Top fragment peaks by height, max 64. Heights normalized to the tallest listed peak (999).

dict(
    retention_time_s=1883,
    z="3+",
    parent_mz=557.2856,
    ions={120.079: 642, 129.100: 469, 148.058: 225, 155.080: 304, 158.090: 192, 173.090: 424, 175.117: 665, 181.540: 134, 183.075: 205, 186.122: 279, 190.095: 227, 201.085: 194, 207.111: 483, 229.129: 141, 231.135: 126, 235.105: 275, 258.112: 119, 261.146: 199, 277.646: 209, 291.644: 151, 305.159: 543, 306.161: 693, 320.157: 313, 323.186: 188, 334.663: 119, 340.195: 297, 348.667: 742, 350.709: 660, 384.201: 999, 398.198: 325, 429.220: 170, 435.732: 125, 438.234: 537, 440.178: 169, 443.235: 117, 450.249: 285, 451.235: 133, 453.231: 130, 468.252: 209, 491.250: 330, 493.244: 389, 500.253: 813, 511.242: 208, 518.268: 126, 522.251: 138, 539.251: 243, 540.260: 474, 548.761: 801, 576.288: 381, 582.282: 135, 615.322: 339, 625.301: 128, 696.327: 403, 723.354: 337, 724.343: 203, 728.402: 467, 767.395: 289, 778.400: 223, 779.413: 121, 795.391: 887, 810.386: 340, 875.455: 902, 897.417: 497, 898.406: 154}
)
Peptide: AGKGMHGGVPGGKQFIE [90%]
Formula: C73H116N22O21S
Precursor error: -3.4 ppm
Backbone bonds with an ion: 7 of 16
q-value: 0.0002
Protein: Extracellular glycoprotein lacritin (LACRT, Q9GZZ8)
Taxon: Homo sapiens
Neutral mass: 1668.835 Da
Peak assignments:
* 875.46 = y8
* 795.39 = b9
* 348.67 = b8^2+
* 120.08 = b3-H2O^2+
* 438.23 = y8^2+
* 696.33 = b8
* 615.32 = int PGGKQF
* 398.20 = b9^2+
* 320.16 = b7^2+
* 340.20 = int PGGK
* 767.40 = a9
* 148.06 = y1
* 778.40 = y7
* 468.25 = int PGGKQ
* 261.15 = y2
* 291.64 = b6^2+
* 582.28 = b6
* 518.27 = y4-H2O

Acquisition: Source species: Homo sapiens. Sample details: material: tear fluid; extract: endogenous peptides (10 kDa filtrate). The workflow contained no protease digestion step. The spectra come from Orbitrap Eclipse, and fragmentation was by HCD.